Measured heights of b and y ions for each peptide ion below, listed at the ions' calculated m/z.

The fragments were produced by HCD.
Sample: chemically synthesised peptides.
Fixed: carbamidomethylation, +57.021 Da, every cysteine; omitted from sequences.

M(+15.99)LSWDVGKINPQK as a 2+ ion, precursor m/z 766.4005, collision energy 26
(147.113, 17.0) = y1
(261.127, 100.0) = b2
(275.171, 4.0) = y2
(348.159, 45.0) = b3
(372.224, 89.0) = y3
(486.267, 40.0) = y4
(592.825, 21.0) = y10²⁺
(599.351, 22.0) = y5
(636.341, 74.0) = y11²⁺
(649.265, 27.0) = b5
(692.883, 6.0) = y12²⁺
(727.446, 6.0) = y6
(748.333, 38.0) = b6
(784.468, 82.0) = y7
(883.536, 49.0) = y8
(998.563, 73.0) = y9
(1046.534, 19.0) = b9
(1160.577, 41.0) = b10
(1184.642, 59.0) = y10
(1271.674, 63.0) = y11

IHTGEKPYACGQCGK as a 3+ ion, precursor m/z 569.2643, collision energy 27
(147.113, 1.2) = y1
(204.134, 2.3) = y2
(251.150, 43.0) = b2
(352.198, 5.8) = b3
(364.165, 2.3) = y3
(463.740, 1.2) = b8²⁺
(499.259, 1.2) = b9²⁺
(520.718, 8.1) = y9²⁺
(538.262, 1.2) = b5
(549.245, 4.7) = y5
(584.766, 4.7) = y10²⁺
(666.357, 1.2) = b6
(677.798, 16.3) = y12²⁺
(709.276, 7.0) = y6
(728.321, 100.0) = y13²⁺
(780.313, 7.0) = y7
(796.851, 3.5) = y14²⁺
(943.376, 2.3) = y8
(1040.429, 12.8) = y9

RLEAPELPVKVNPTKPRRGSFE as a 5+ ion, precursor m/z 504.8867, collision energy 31
(270.192, 3.0) = b2
(284.166, 3.0) = b5²⁺
(348.687, 2.0) = b6²⁺
(392.216, 1.0) = y10³⁺
(399.235, 18.0) = b3
(470.272, 49.0) = b4
(505.951, 9.0) = y13³⁺
(538.974, 6.0) = y14³⁺
(571.325, 100.0) = y15³⁺
(587.820, 10.0) = y10²⁺
(609.020, 17.0) = y16³⁺
(644.841, 12.0) = y11²⁺
(652.034, 4.0) = y17³⁺
(684.385, 4.0) = y18³⁺
(694.376, 24.0) = y12²⁺
(696.367, 53.0) = b6
(758.423, 37.0) = y13²⁺
(807.957, 11.0) = y14²⁺
(809.452, 5.0) = b7
(856.484, 7.0) = y15²⁺

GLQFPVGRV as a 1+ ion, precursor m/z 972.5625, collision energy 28
(274.187, 12.5) = y2
(299.171, 50.0) = b3
(331.209, 12.5) = y3
(446.240, 37.5) = b4
(527.330, 56.2) = y5
(543.293, 25.0) = b5
(642.361, 37.5) = b6
(674.398, 25.0) = y6
(802.457, 18.8) = y7
(855.484, 100.0) = b8

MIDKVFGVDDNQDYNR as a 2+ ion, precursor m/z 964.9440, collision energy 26
(245.132, 6.0) = b2
(360.159, 6.0) = b3
(452.225, 18.0) = y3
(488.254, 33.0) = b4
(587.322, 71.0) = b5
(734.391, 34.0) = b6
(785.368, 29.0) = y13²⁺
(809.354, 20.0) = y6
(842.882, 33.0) = y14²⁺
(890.480, 21.0) = b8
(924.381, 21.0) = y7
(1039.408, 39.0) = y8
(1138.476, 20.0) = y9
(1195.497, 65.0) = y10
(1342.566, 100.0) = y11
(1441.634, 25.0) = y12

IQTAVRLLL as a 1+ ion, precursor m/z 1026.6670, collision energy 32
(242.150, 11.0) = b2
(343.198, 10.0) = b3
(414.235, 15.0) = b4
(513.303, 9.0) = b5
(514.371, 9.0) = y4
(613.440, 5.0) = y5
(669.404, 47.0) = b6
(684.477, 8.0) = y6
(782.488, 17.0) = b7
(785.524, 9.0) = y7
(895.572, 29.0) = b8
(913.583, 100.0) = y8

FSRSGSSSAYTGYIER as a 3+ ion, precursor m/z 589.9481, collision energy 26
(175.119, 3.0) = y1
(290.658, 2.0) = y4²⁺
(304.162, 4.0) = y2
(369.693, 16.0) = y6²⁺
(398.683, 5.0) = b8²⁺
(417.246, 16.0) = y3
(434.201, 11.0) = b9²⁺
(451.224, 10.0) = y7²⁺
(478.241, 2.0) = b4
(515.733, 8.0) = b10²⁺
(566.257, 19.0) = b11²⁺
(580.309, 25.0) = y4
(594.768, 2.0) = b12²⁺
(622.294, 2.0) = b6
(637.330, 100.0) = y5
(709.326, 8.0) = b7
(738.378, 92.0) = y6
(796.358, 17.0) = b8
(797.363, 7.0) = b15²⁺
(867.396, 74.0) = b9
(901.441, 45.0) = y7
(972.479, 6.0) = y8
(1030.459, 24.0) = b10
(1188.528, 2.0) = b12

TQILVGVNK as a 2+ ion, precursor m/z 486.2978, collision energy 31
(147.113, 5.0) = y1
(230.114, 100.0) = b2
(261.156, 32.0) = y2
(343.198, 20.0) = b3
(360.224, 6.0) = y3
(417.246, 43.0) = y4
(456.282, 3.0) = b4
(516.314, 41.0) = y5
(612.372, 2.0) = b6
(629.398, 55.0) = y6
(742.482, 77.0) = y7
(870.541, 2.0) = y8

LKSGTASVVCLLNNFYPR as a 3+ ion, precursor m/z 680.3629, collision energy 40
(175.119, 51.0) = y1
(242.186, 16.0) = b2
(272.172, 100.0) = y2
(323.182, 4.0) = b7²⁺
(329.218, 5.0) = b3
(372.716, 2.0) = b8²⁺
(422.250, 2.0) = b9²⁺
(435.235, 46.0) = y3
(487.287, 3.0) = b5
(558.325, 11.0) = b6
(582.303, 43.0) = y4
(645.357, 20.0) = b7
(672.371, 2.0) = b13²⁺
(696.346, 41.0) = y5
(744.425, 32.0) = b8
(810.389, 96.0) = y6
(843.493, 20.0) = b9
(923.473, 57.0) = y7
(1003.524, 12.0) = b10
(1036.557, 21.0) = y8
(1116.608, 7.0) = b11
(1196.588, 26.0) = y9
(1295.656, 6.0) = y10